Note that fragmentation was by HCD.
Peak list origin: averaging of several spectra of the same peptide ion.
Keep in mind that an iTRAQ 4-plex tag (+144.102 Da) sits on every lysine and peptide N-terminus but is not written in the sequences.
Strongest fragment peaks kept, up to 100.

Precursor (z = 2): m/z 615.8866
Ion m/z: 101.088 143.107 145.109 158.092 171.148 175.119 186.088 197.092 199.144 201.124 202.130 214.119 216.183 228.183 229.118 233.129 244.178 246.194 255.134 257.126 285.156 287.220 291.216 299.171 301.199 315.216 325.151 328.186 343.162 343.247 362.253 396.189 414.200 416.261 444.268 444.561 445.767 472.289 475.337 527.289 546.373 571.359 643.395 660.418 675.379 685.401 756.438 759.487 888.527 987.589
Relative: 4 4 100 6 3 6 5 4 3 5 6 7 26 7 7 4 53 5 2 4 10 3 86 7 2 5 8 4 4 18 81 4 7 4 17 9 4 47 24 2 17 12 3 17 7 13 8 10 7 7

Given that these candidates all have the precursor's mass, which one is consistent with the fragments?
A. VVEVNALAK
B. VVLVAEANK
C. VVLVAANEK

Final answer: A, VVEVNALAK.

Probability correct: 99%
Identified fragments: 145.11: cleaved tag, 158.09: int(NA-CO), 186.09: int(NA), 201.12: int(VE-CO), 214.12: int(VN), 216.18: a1, 229.12: int(VE), 244.18: b1, 285.16: int(VNA), 291.22: y1, 299.17: int(NAL), 325.15: int(EVN-H2O), 328.19: int(VEV), 343.16: int(EVN), 343.25: b2, 362.25: y2, 414.20: int(EVNA), 472.29: b3, 475.34: y3, 546.37: y4, 571.36: b4, 643.40: y5-NH3, 660.42: y5, 685.40: b5, 756.44: b6, 759.49: y6, 888.53: y7, 987.59: y8